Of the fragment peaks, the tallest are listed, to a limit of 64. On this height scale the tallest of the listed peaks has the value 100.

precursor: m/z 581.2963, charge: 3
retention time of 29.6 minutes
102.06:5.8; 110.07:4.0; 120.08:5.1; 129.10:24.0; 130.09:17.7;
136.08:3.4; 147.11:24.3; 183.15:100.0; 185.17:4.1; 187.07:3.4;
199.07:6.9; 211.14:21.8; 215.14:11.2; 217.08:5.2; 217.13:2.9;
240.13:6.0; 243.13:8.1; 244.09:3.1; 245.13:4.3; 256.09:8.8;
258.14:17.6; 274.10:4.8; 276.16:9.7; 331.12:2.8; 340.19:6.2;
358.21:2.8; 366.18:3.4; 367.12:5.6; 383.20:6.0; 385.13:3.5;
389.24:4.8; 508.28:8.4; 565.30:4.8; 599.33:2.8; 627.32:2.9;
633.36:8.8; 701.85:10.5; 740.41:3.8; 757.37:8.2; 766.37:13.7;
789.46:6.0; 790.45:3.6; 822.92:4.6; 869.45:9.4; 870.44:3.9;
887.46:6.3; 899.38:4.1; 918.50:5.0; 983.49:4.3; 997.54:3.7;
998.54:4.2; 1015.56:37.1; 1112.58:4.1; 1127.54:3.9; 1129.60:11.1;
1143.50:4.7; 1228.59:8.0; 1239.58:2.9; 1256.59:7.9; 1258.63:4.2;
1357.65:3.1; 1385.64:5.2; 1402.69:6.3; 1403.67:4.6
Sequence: PIEGSENPERPFLEK
Chance of being right: 99%
PTMs: none
Monoisotopic mass: 1740.8683 Da
Error: -0.7 ppm
Bonds covered: 11 of 14
Precursor neutral mass: 1740.867 Da
Order taken from the database: G4-E6, P11-F12
Labelled peaks:
102.06:5.8 (imm(E)); 110.07:4.0 (?); 120.08:5.1 (imm(F)); 129.10:24.0 (y1-H2O); 130.09:17.7 (y1-NH3);
136.08:3.4 (?); 147.11:24.3 (y1); 183.15:100.0 (a2); 185.17:4.1 (?); 187.07:3.4 (internal EG);
199.07:6.9 (internal SE-H2O); 211.14:21.8 (b2); 215.14:11.2 (internal IE-CO); 217.08:5.2 (internal SE); 217.13:2.9 (internal PF-CO);
240.13:6.0 (?); 243.13:8.1 (internal IE); 244.09:3.1 (internal EN); 245.13:4.3 (internal PF); 256.09:8.8 (internal EGS-H2O);
258.14:17.6 (y2-H2O); 274.10:4.8 (internal EGS); 276.16:9.7 (y2); 331.12:2.8 (internal SEN); 340.19:6.2 (b3);
358.21:2.8 (internal PFL); 366.18:3.4 (?); 367.12:5.6 (?); 383.20:6.0 (internal PER); 385.13:3.5 (?);
389.24:4.8 (y3); 508.28:8.4 (y8++); 565.30:4.8 (y9++); 599.33:2.8 (?); 627.32:2.9 (internal PERPF);
633.36:8.8 (y5); 701.85:10.5 (y12++); 740.41:3.8 (internal PERPFL); 757.37:8.2 (y13-H2O++); 766.37:13.7 (y13++);
789.46:6.0 (y6); 790.45:3.6 (?); 822.92:4.6 (y14++); 869.45:9.4 (?); 870.44:3.9 (?);
887.46:6.3 (?); 899.38:4.1 (?); 918.50:5.0 (y7); 983.49:4.3 (?); 997.54:3.7 (y8-H2O);
998.54:4.2 (y8-H2O isotope); 1015.56:37.1 (y8); 1112.58:4.1 (y9-NH3); 1127.54:3.9 (?); 1129.60:11.1 (y9);
1143.50:4.7 (?); 1228.59:8.0 (?); 1239.58:2.9 (?); 1256.59:7.9 (?); 1258.63:4.2 (?);
1357.65:3.1 (?); 1385.64:5.2 (?); 1402.69:6.3 (y12); 1403.67:4.6 (?)

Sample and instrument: Fragmentation type: HCD. Sample: chemically synthesised peptides.